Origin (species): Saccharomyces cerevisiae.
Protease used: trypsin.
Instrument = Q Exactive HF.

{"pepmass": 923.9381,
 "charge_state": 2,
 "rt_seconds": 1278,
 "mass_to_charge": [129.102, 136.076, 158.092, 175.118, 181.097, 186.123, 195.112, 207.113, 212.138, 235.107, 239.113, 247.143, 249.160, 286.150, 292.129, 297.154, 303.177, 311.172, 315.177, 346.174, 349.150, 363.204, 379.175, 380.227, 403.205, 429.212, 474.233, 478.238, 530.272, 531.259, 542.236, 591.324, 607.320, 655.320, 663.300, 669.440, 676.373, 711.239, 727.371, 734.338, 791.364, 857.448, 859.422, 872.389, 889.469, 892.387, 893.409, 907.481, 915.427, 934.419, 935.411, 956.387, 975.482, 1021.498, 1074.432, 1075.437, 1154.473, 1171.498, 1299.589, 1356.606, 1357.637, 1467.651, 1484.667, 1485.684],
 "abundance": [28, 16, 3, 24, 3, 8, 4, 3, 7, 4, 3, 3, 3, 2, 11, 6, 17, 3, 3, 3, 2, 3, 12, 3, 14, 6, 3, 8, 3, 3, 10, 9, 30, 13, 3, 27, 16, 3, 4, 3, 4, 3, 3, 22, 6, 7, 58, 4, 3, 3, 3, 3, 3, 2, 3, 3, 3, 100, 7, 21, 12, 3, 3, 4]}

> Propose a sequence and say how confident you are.
#1 KAYQGKPSDYNYEQR (prob. 0.99)

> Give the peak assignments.
136.08	Imm-Y
158.09	y1-NH3
175.12	y1
186.12	int GK
207.11	int AY-CO
235.11	int AY
286.15	y2-NH3
292.13	int YQ
303.18	y2
346.17	b3-NH3
349.15	int YQG
363.20	b3
474.23	b4-NH3
530.27	b5-H2O
531.26	b5-NH3
676.37	b6
734.34	y12-NH3++
872.39	y6
915.43	precursor-NH3++
975.48	b9
1074.43	y8
1075.44	y8 isotope
1154.47	y9-NH3
1171.50	y9
1299.59	y10
1356.61	y11
1467.65	y12-NH3
1484.67	y12

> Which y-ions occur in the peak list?
y1, y2, y6, y8, y9, y10, y11 and y12.